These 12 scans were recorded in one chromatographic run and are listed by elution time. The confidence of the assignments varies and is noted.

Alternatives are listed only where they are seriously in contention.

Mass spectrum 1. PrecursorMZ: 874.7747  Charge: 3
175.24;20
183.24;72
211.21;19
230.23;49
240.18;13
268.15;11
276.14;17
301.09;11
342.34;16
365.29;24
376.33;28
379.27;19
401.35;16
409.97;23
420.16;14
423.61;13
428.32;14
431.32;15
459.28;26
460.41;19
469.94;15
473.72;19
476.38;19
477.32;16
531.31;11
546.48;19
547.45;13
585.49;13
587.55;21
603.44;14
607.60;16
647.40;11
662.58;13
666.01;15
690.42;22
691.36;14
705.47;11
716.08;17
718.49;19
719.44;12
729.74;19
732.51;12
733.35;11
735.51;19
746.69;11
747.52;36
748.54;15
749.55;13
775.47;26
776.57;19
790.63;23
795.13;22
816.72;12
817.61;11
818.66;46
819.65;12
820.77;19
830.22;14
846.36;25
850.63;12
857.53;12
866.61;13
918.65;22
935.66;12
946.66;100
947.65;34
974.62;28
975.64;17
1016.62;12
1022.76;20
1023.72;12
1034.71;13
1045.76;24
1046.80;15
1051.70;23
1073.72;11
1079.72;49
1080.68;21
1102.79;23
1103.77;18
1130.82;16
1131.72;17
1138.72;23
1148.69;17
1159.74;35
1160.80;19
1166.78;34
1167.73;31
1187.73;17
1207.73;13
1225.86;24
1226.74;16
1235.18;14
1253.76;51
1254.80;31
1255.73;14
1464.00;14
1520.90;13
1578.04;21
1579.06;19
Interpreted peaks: y1 175.24 | y4 476.38 | b4 546.48 | b5-H2O 585.49 | b5 603.44 | y6 662.58 | y15^2+ or y7-NH3 732.51 | b7 747.52 | b7 isotope 748.54 | y7 749.55 | a8 790.63 | b8 818.66 | b8 isotope 819.65 | y9-NH3 or a9 918.65 | y9 935.66 | b9 946.66 | b9 isotope 947.65 | y10 1022.76 | y10 isotope 1023.72 | b10 1045.76 | b10 isotope 1046.80 | y11 1079.72 | y11 isotope 1080.68 | b11 1102.79 | b11 isotope 1103.77 | a12 1131.72 | y12-H2O 1148.69 | b12 1159.74 | b12 isotope 1160.80 | y12 1166.78 | y12 isotope 1167.73 | y13 1253.76 | y13 isotope 1254.80 | y15 1464.00 | y16 1520.90 | y17 1578.04 | y17 isotope 1579.06
Sequences that fit:
- [TMT6plex]-ASASGSGAQVGGPISSGSS[Formyl]ASSVTVTR (confidence 0.65)
- [TMT6plex]-ASASGSGAQVGGPISSGS[Formyl]SASSVTVTR (confidence 0.10)
- [TMT6plex]-ASASGSGAQVGGPIS[Formyl]SGSSASSVTVTR (confidence 0.05)
- something else (confidence 0.20)

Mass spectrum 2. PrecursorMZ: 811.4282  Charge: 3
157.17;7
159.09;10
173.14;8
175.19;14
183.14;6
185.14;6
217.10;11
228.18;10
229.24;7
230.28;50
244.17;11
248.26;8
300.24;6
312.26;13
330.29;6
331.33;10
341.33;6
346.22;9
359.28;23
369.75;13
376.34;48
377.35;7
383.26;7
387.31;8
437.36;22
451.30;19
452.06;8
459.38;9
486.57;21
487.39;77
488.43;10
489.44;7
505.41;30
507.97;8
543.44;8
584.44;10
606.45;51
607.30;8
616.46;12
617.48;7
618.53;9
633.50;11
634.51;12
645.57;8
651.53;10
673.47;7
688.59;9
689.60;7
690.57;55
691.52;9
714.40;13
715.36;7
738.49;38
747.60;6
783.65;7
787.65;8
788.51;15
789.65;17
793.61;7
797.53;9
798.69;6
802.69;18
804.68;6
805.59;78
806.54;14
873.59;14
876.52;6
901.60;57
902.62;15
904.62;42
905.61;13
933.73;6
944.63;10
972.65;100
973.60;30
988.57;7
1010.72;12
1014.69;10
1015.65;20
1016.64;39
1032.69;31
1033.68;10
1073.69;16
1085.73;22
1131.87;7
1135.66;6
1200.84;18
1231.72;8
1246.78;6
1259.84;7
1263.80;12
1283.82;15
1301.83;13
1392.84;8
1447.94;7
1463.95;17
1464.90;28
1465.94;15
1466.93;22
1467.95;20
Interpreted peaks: a1 331.33 | b4^2+ 341.33 | b1 359.28 | y1 376.34 | y1 isotope 377.35 | a2 459.38 | b2 487.39 | y2 505.41 | b3 584.44 | y3-NH3 616.46 | y3 633.50 | b10^2+ 651.53 | y4-NH3 673.47 | y4 690.57 | y4 isotope 691.52 | b5 738.49 | y5-NH3 788.51 | y5 805.59 | y5 isotope 806.54 | a6 873.59 | y14^2+ 876.52 | b6 901.60 | b6 isotope 902.62 | y6 904.62 | y6 isotope 905.61 | a7 944.63 | b7 972.65 | y7-H2O 1014.69 | y7-NH3 1015.65 | y7 1032.69 | y7 isotope 1033.68 | b8 1085.73 | y8 1131.87 | b9 1200.84 | b10 1301.83
Sequences that fit:
- [TMT6plex]-EQPPGYAIDTVQVN[Deamidated]GQEK[TMT6plex] (confidence 0.90)
- [TMT6plex]-EQPPGYAIDTVQVNGQ[Deamidated]EK[TMT6plex] (confidence 0.05)
Mass error: -0.4 ppm
Intensity explained: 51%
Cleavages seen: 17 of 17
Protein: Mitochondrial Rho GTPase 2 (RHOT2, Q8IXI1)
Protein positions: 448-465

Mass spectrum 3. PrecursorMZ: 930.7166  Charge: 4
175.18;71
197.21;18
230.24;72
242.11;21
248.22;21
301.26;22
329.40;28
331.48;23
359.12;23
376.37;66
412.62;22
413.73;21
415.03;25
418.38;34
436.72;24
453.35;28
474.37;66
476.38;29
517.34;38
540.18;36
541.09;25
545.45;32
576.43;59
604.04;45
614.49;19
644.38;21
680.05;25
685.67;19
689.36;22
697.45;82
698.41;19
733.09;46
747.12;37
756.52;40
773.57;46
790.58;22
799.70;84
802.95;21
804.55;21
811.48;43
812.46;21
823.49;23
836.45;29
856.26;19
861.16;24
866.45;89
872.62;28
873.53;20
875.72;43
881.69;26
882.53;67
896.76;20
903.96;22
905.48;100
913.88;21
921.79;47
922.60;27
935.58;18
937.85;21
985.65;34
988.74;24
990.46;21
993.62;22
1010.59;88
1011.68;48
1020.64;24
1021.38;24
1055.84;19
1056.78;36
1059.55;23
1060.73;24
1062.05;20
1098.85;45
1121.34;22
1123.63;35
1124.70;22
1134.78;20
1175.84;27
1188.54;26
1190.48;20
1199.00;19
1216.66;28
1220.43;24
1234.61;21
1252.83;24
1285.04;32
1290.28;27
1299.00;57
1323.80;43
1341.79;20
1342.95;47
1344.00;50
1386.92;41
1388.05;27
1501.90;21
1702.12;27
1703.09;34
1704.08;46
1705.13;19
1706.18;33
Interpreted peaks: y1 175.18 | b1 329.40 | b5^2+ 415.03 | y3 453.35 | b2 476.38 | a3 545.45 | y5 697.45 | y5 isotope 698.41 | b21^3+ 733.09 | b22^3+ 756.52 | b23^3+ 799.70 | y6 811.48 | y6 isotope 812.46 | b24^3+ 823.49 | b25^3+ 866.45 | y7 882.53 | y8 1010.59 | y8 isotope 1011.68 | b19^2+ 1020.64 | b21^2+ 1098.85 | y9 1123.63 | y9 isotope 1124.70 | b23^2+ 1199.00 | b24^2+ or y10-H2O 1234.61 | y10 1252.83 | b25^2+ 1299.00 | y11 1323.80
Sequences that fit:
- [TMT6plex]-VFPVRPGSGRPEGGADSSGVGAEAELQANPFYDR selected as M+1 (confidence 0.99)
Intensity explained: 34%
Cleavages seen: 15 of 33
Protein: ATP synthase mitochondrial F1 complex assembly factor 1 (ATPAF1, Q5TC12)
Protein positions: 46-79

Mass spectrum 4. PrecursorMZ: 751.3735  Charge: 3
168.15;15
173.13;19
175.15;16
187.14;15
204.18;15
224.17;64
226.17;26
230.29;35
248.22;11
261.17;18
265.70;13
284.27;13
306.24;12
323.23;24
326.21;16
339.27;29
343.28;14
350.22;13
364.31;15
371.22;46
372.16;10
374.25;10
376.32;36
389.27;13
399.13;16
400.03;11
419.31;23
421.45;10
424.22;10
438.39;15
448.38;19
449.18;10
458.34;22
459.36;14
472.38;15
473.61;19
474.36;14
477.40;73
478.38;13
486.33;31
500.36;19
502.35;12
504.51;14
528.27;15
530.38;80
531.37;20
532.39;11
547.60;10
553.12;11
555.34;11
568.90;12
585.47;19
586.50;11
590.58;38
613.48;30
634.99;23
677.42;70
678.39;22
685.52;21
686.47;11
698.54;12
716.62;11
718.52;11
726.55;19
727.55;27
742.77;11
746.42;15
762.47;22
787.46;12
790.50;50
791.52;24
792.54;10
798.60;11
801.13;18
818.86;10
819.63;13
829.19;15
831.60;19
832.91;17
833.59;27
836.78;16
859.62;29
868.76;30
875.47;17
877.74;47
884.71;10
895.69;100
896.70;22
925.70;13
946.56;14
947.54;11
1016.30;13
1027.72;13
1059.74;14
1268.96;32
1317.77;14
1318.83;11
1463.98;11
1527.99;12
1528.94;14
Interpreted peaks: y2-NH3 187.14 | y2 204.18 | a2 374.25 | y5-NH3 500.36 | a3 502.35 | b3 530.38 | b3 isotope 531.37 | y11^2+ 590.58 | b4 677.42 | b4 isotope 678.39 | b5 790.50 | b5 isotope 791.52 | b13^2+ 832.91 | b14-H2O^2+ or a6 859.62 | b14^2+ 868.76 | b10 1317.77 | b10 isotope 1318.83 | b12 1527.99
Sequences that fit:
- [TMT6plex]-DGQM[Oxidation]LPGEDEPLHALVTAN (confidence 0.99)
Mass error: -0.3 ppm
Intensity explained: 24%
Cleavages seen: 9 of 18
Protein: Splicing factor 1 (SF1, Q15637)
Protein positions: 192-210

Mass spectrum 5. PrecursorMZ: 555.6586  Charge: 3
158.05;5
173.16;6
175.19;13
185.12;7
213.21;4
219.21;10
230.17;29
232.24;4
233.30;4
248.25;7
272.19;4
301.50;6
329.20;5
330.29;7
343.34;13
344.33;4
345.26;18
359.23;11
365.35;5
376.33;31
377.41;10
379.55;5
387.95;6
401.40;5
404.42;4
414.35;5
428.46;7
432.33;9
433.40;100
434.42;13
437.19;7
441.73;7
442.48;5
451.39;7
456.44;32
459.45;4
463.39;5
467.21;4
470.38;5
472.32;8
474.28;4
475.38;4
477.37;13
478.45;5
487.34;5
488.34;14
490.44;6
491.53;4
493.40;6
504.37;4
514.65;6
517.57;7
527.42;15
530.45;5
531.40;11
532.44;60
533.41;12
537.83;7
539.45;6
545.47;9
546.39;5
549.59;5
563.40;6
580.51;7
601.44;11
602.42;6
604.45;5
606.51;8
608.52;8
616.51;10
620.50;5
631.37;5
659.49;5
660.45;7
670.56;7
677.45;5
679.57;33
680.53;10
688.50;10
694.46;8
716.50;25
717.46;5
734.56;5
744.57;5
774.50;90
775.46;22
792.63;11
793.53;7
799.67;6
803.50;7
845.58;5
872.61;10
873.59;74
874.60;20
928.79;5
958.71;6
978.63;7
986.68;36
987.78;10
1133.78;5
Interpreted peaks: b1 345.26 | y1 376.33 | y1 isotope 377.41 | a2 404.42 | b2-H2O 414.35 | b2 432.33 | y2 433.40 | y2 isotope 434.42 | b3-H2O 527.42 | y3 532.44 | y3 isotope 533.41 | b3 545.47 | b5 659.49 | y4 679.57 | y4 isotope 680.53 | b6 774.50 | b6 isotope 775.46 | y5 792.63 | y5 isotope 793.53 | b7 873.59 | b7 isotope 874.60 | b8 986.68 | b8 isotope 987.78 | b9 1133.78
Sequences that fit:
- [TMT6plex]-N[Deamidated]SLGGDVLFVGK[TMT6plex] (confidence 0.95)
Mass error: -0.7 ppm
Intensity explained: 52%
Cleavages seen: 10 of 11
Protein: 5'-3' exoribonuclease 2 (XRN2, Q9H0D6)
Protein positions: 677-688

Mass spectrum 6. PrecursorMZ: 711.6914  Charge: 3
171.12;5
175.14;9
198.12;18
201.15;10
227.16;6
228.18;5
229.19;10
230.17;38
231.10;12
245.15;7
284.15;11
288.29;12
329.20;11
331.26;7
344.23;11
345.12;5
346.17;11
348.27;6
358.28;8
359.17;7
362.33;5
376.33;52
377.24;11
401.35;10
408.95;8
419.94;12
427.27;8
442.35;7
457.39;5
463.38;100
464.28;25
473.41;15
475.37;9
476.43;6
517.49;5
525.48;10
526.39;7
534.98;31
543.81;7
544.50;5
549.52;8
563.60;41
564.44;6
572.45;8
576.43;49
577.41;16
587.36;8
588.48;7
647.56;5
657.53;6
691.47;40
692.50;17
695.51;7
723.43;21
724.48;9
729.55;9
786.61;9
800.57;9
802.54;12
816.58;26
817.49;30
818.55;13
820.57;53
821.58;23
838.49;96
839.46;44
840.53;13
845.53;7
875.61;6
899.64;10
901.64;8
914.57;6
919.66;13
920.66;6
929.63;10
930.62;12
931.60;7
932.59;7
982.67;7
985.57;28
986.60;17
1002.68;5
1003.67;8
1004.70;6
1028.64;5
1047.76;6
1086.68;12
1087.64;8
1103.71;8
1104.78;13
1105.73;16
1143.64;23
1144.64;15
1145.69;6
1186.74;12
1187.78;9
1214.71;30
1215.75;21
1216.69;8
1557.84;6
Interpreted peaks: a1 331.26 | y1-H2O 358.28 | y1 376.33 | y1 isotope 377.24 | b5^2+ 419.94 | y2 463.38 | y2 isotope 464.28 | b7-H2O^2+ 534.98 | b7^2+ 543.81 | b8-H2O^2+ 563.60 | b8^2+ 572.45 | y3 or b3 576.43 | b10^2+ 657.53 | y4 691.47 | y4 isotope 692.50 | a4 695.51 | b4 723.43 | b4 isotope 724.48 | y5-H2O 802.54 | y5 820.57 | y5 isotope 821.58 | b5 838.49 | b5 isotope 839.46 | y6-H2O 901.64 | y6 919.66 | y6 isotope 920.66 | b6 985.57 | b6 isotope 986.60 | y8 1047.76 | b7 1086.68 | b7 isotope 1087.64 | b8 1143.64 | b8 isotope 1144.64 | b9 1214.71 | b9 isotope 1215.75
Sequences that fit:
- [TMT6plex]-T[Formyl]C[Carbamidomethyl]GFDFTGAVEDISK[TMT6plex] (confidence 0.70)
- something else (confidence 0.30)

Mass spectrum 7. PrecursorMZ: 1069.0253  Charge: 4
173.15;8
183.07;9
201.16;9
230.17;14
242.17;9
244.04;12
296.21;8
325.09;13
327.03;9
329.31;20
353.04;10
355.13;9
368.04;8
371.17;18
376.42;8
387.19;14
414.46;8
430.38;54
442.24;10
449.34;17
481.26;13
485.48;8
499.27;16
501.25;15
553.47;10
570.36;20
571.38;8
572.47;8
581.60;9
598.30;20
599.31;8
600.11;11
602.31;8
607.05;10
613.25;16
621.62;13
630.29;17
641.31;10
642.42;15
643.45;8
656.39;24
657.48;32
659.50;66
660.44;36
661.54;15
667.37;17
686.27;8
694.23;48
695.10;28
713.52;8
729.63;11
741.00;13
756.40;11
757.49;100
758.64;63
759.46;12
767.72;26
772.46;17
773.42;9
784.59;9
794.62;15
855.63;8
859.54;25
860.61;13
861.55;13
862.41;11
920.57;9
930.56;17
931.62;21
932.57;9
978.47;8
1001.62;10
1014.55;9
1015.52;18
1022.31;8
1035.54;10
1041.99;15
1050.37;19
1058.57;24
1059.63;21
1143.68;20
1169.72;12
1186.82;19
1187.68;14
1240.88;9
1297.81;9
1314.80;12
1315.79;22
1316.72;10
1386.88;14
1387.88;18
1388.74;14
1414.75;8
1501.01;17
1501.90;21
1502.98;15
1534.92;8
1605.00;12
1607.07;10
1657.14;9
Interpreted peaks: b1 329.31 | b2 430.38 | y4 449.34 | y6-NH3 642.42 | b4 656.39 | y6 659.50 | y6 isotope 660.44 | b10^2+ 694.23 | b5 757.49 | b5 isotope 758.64 | y7 772.46 | y7 isotope 773.42 | y8 859.54 | y8 isotope 860.61 | y9 930.56 | y10 1001.62 | b7 1014.55 | y11 1058.57 | b8 1143.68 | y12 1186.82 | y12 isotope 1187.68 | y13 1314.80 | b25^2+ 1386.88 | b28-H2O^2+ 1534.92
Sequences that fit:
- [TMT6plex]-VTPETPC[Carbamidomethyl]ENEFAEGSALLPGSEAGVSVQQGAASLPLGGC[Carbamidomethyl]R selected as M+1 (confidence 0.85)
- something else (confidence 0.15)
Intensity explained: 40%
Cleavages seen: 17 of 39
Protein: UPF0688 protein C1orf174 (C1orf174, Q8IYL3)
Protein positions: 86-125

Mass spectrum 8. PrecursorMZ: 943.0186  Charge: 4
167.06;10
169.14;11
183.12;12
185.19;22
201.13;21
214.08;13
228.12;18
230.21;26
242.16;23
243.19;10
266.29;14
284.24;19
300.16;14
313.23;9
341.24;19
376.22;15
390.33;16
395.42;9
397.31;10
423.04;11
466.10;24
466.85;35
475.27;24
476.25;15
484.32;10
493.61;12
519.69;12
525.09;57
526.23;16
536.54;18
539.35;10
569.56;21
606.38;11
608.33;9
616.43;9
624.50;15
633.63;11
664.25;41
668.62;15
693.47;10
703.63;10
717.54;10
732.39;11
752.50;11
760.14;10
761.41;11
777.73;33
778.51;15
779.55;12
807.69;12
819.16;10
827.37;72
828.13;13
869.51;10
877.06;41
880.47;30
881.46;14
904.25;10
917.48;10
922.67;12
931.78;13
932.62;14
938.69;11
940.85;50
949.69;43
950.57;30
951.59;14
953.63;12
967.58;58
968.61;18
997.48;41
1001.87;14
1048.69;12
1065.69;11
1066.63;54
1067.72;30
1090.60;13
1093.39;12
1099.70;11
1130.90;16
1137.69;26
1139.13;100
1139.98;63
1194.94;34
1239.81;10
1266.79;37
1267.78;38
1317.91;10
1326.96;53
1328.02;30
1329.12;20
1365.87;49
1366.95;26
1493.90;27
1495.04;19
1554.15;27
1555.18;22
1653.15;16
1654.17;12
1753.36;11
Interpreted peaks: y2 536.54 | y9^2+ 664.25 | y11^2+ 777.73 | y12^2+ 827.37 | parent-H2O^4+ 938.69 | y14^2+ 940.85 | b6-H2O 949.69 | b6-H2O isotope 950.57 | b6 967.58 | b6 isotope 968.61 | y15^2+ 997.48 | b7-H2O 1048.69 | b7 1066.63 | b7 isotope 1067.72 | y17^2+ 1090.60 | b18-H2O^2+ or y7-NH3 1099.70 | b8 1137.69 | y18^2+ 1139.13 | b9 1266.79 | y9 1326.96 | y9 isotope 1328.02 | b10 1365.87 | b10 isotope 1366.95 | b11 1493.90 | b11 isotope 1495.04 | y11 1554.15 | y11 isotope 1555.18 | y12 1653.15 | y12 isotope 1654.17
Sequences that fit:
- [TMT6plex]-ETW[Dioxidation]TTSVAEVQPSVLQVVNLPLVERPVC[Carbamidomethyl]K[TMT6plex] (confidence 0.80)
- something else (confidence 0.20)

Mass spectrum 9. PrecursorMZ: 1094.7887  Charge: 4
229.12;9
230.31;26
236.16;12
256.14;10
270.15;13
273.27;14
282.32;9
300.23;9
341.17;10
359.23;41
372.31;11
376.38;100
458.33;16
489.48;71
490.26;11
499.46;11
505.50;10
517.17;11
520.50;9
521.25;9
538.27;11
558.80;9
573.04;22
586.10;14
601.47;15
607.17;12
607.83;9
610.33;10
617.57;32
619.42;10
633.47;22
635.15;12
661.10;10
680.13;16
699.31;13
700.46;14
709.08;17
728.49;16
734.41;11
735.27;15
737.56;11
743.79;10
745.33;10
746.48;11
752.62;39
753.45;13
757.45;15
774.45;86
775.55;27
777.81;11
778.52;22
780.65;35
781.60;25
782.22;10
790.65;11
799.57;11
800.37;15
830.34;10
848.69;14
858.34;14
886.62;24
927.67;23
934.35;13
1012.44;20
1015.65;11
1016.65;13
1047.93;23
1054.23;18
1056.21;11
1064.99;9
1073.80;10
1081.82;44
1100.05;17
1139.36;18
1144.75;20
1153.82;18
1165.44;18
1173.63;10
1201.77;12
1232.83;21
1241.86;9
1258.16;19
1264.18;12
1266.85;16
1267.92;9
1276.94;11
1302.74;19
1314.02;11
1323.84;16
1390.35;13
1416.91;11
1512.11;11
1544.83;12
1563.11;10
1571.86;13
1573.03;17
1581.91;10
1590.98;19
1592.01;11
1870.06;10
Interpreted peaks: b1 359.23 | y1 376.38 | y2 489.48 | b4-NH3 610.33 | y3 617.57 | b13^2+ 752.62 | b5-NH3 757.45 | b5 774.45 | b5 isotope 775.55 | y4 780.65 | b8 1073.80 | y7 1081.82 | b9 1144.75 | b11 1302.74 | b24^2+ 1390.35 | b12 1416.91 | y26^2+ 1573.03 | b14 1590.98 | b14 isotope 1592.01
Sequences that fit:
- [TMT6plex]-EPNGFPSDASANSSLLLEFQDENSNQSSVSDVYQLK[TMT6plex] selected as M+1 (confidence 0.85)
- something else (confidence 0.15)
Intensity explained: 36%
Cleavages seen: 15 of 35
Protein: B-cell CLL/lymphoma 7 protein family member B (BCL7B, Q9BQE9)
Protein positions: 69-104

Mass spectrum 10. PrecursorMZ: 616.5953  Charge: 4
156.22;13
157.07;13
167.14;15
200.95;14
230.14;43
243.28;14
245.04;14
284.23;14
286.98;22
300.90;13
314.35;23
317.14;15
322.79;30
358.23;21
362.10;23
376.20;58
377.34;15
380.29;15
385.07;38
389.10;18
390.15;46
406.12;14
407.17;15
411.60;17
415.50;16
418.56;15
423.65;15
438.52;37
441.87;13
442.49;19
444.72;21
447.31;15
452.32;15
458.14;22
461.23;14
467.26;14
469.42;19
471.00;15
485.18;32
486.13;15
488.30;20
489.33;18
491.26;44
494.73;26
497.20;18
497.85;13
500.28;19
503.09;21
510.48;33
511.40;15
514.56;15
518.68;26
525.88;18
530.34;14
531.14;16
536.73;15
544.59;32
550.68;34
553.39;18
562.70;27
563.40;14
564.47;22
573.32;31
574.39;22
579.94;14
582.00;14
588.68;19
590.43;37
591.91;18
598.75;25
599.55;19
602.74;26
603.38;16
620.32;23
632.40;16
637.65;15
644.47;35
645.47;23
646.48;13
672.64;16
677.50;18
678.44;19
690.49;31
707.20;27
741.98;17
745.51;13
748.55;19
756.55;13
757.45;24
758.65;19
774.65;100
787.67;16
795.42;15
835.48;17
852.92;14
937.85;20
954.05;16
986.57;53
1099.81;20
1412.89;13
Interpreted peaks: b1 358.23 | y1 376.20 | y1 isotope 377.34 | y6^2+ 469.42 | y2 491.26 | b3 573.32 | y3 590.43 | b4 644.47 | y4 677.50 | b11^2+ 707.20 | b5 757.45 | y5 774.65 | b7 or b16^2+ 986.57 | b8 1099.81 | b11 1412.89
Sequences that fit:
- [TMT6plex]-QSQAINDLLEAIYPSVDK[TMT6plex] selected as M+1 (confidence 0.99)
Intensity explained: 24%
Cleavages seen: 12 of 17
Protein: Zinc finger protein 800 (ZNF800, Q2TB10)
Protein positions: 109-126

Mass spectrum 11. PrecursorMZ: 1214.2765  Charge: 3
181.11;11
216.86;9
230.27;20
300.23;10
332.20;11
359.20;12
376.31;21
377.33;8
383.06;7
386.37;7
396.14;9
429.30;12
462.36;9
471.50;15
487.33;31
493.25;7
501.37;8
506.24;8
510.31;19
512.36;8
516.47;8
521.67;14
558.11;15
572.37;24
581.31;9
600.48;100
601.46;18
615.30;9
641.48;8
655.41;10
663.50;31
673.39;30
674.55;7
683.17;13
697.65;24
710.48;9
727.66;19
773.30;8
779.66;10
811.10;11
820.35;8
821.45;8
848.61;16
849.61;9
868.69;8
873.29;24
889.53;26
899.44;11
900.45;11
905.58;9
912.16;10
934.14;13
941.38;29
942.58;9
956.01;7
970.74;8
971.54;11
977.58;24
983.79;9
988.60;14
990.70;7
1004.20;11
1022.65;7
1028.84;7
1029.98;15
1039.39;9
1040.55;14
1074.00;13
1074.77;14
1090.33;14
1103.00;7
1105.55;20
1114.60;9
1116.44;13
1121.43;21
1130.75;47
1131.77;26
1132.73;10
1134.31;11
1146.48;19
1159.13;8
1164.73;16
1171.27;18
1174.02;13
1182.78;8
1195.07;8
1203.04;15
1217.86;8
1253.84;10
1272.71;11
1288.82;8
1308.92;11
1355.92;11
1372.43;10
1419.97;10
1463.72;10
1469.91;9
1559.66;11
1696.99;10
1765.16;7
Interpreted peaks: b1 359.20 | y1 376.31 | y2-H2O or b6^2+ 471.50 | b2 487.33 | a3 572.37 | b3 600.48 | b3 isotope 601.46 | y4 663.50 | y11^2+ 683.17 | y6 848.61 | y6 isotope 849.61 | y9 1130.75 | y9 isotope 1131.77 | y10 1217.86 | b9 1272.71
Sequences that fit:
- [TMT6plex]-EQLPPM[Oxidation]SEDFLLDALSEDFSGPQNASSLK[TMT6plex] selected as M+1 (confidence 0.75)
- [TMT6plex]-EQLPPM[Oxidation]SEDFLLDALSEDFSGPQ[Deamidated]NASSLK[TMT6plex] (confidence 0.05)
- [TMT6plex]-EQLPPM[Oxidation]SEDFLLDALSEDFSGPQN[Deamidated]ASSLK[TMT6plex] (confidence 0.05)
Protein: Calpastatin (CAST, P20810)
Protein positions: 501-529

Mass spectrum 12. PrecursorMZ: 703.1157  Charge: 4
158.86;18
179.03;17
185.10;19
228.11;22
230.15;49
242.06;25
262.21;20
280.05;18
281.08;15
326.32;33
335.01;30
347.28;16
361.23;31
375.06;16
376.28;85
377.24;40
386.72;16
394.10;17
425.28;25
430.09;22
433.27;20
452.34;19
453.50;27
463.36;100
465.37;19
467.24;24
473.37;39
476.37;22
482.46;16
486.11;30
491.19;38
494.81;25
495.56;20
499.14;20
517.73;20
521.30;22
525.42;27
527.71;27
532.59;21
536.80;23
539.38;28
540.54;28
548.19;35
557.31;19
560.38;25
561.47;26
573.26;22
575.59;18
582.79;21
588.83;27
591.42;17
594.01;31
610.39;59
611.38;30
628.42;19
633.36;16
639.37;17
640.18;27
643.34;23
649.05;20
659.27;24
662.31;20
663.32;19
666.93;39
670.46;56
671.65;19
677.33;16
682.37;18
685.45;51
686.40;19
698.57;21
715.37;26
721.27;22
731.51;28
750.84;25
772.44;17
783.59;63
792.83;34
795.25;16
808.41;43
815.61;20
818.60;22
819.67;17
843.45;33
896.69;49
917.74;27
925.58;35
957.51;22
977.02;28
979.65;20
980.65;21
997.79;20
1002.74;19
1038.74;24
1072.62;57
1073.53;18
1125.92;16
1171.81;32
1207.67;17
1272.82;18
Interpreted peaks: y1 376.28 | a2 452.34 | y2 463.36 | y3 610.39 | y3 isotope 611.38 | y9^2+ 633.36 | b3 643.34 | parent-H2O^4+ 698.57 | b4 772.44 | b5 843.45 | y6 925.58 | b6 957.51 | y7 1038.74 | b7 1072.62 | b7 isotope 1073.53
Sequences that fit:
- [TMT6plex]-SYYEANDVTSAINIIDEAFSK[TMT6plex] selected as M+1 (confidence 0.99)
Intensity explained: 21%
Cleavages seen: 11 of 20
Protein: General transcription factor 3C polypeptide 3 (GTF3C3, Q9Y5Q9)
Protein positions: 299-319

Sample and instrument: This sample is of Homo sapiens origin. Enzymatic digestion was performed using trypsin. Spectra from Orbitrap Fusion, fragmentation method HCD. Fragments were measured at unit resolution, so match them within 0.5 m/z.